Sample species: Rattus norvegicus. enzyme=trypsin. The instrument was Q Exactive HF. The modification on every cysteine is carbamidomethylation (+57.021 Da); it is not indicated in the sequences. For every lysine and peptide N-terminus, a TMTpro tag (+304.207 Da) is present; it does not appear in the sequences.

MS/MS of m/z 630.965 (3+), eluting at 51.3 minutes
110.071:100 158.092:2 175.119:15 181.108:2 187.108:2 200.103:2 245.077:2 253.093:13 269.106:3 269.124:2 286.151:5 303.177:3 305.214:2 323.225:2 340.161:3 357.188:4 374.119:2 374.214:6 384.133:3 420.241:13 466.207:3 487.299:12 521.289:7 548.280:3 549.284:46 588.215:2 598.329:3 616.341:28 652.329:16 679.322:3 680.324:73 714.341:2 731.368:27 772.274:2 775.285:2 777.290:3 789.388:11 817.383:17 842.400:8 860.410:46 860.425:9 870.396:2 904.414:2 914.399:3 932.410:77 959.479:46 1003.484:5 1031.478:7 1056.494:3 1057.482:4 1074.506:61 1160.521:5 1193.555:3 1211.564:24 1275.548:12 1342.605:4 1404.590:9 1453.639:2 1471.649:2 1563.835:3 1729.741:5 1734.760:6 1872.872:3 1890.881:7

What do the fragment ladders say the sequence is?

The precursor, m/z 630.965 with charge state 3+, has neutral mass 1889.873 Da.

Stepping through the y ions from the C-terminus, beginning from water plus a proton (19.018):
y1 175.119: +156.101 = R
y2 303.177: +128.058 = Q
y3 374.214: +71.037 = A
y4 487.299: +113.085 = L/I
y5 616.341: +129.042 = E
y6 731.368: +115.027 = D
y7 860.410: +129.042 = E
y8 959.479: +99.069 = V
y9 1074.506: +115.027 = D
y10 1211.564: +137.058 = H
y11 1342.605: +131.041 = M
y12 1471.649: +129.044 = E
Remaining mass between the last y ion and MH+: 419.23 = D with the terminal +304.21

b ladder from the N-terminus, baseline proton = 1.007:
b1 420.241: +419.234 = D with the terminal +304.21
b2 549.284: +129.043 = E
b3 680.324: +131.040 = M
b4 817.383: +137.059 = H
b5 932.410: +115.027 = D
b6 1031.478: +99.068 = V
b7 1160.521: +129.043 = E
b8 1275.548: +115.027 = D
b9 1404.590: +129.042 = E

The matching peptide is DEMHDVEDELAQR; 1889.875 Da is its calculated mass. The steps do not tell L from I, so the letters chosen there are not shown by the ladders.

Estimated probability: 0.99
Assignments:
* 175.119 = y1
* 303.177 = y2
* 374.214 = y3
* 487.299 = y4
* 616.341 = y5
* 731.368 = y6
* 860.410 = y7
* 959.479 = y8
* 1074.506 = y9
* 1211.564 = y10
* 1342.605 = y11
* 1471.649 = y12
* 420.241 = b1
* 549.284 = b2
* 680.324 = b3
* 817.383 = b4
* 932.410 = b5
* 1031.478 = b6
* 1160.521 = b7
* 1275.548 = b8
* 1404.590 = b9
* 158.092 = y1-NH3
* 286.151 = y2-NH3
* 357.188 = y3-NH3
* 598.329 = y5-H2O
* 714.341 = y6-NH3
* 842.400 = y7-H2O
* 1056.494 = y9-H2O
* 1057.482 = y9-NH3
* 1193.555 = y10-H2O
* 1453.639 = y12-H2O
* 914.399 = b5-H2O
* 521.289 = a2
* 652.329 = a3
* 789.388 = a4
* 904.414 = a5
* 1003.484 = a6
* 1890.881 = parent
* 200.103 = internal AQ
* 245.077 = internal ED
* 253.093 = internal HD
* 269.106 = internal MH
* 374.119 = internal EDE
* 384.133 = internal MHD
* 110.071 = immonium H
* 305.214 = intact tag